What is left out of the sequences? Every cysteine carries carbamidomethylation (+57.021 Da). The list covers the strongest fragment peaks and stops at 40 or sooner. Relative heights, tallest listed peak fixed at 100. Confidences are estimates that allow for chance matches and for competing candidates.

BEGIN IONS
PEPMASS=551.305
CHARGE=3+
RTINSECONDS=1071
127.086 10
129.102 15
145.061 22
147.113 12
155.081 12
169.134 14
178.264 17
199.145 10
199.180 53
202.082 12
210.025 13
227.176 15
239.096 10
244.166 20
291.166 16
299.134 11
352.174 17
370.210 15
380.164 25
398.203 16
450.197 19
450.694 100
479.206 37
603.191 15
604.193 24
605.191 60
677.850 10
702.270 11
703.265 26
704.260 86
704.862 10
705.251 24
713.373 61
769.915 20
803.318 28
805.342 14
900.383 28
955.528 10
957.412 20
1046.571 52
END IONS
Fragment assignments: 147.113 [y1], 244.166 [y2], 1046.571 [y9], 677.850 [y12^2+], 713.373 [y13^2+], 769.915 [y14^2+], 227.176 [b2], 129.102 [y1-H2O], 704.862 [y13-NH3^2+], 199.180 [a2]
Call: LLANGHPILNNNHPK
Confidence: high, 90%
Modified residues: none
Theoretical neutral mass: 1650.8954 Da
Explained intensity: 27%
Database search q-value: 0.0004
Observed mass: 1650.893 Da
Order taken from the database: N4-H6, P7-H13

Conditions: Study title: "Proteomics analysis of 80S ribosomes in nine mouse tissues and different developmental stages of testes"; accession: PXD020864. Sample species: Mus musculus. The study profiles the protein composition of 80S monosomes purified from nine adult mouse tissues to look for tissue-specific ribosome heterogeneity. It also profiles testes at 1, 2, 3 and 4 weeks after birth to follow ribosome composition during testis development. The digest was prepared with trypsin. Acquisition: HCD on Orbitrap Fusion Lumos.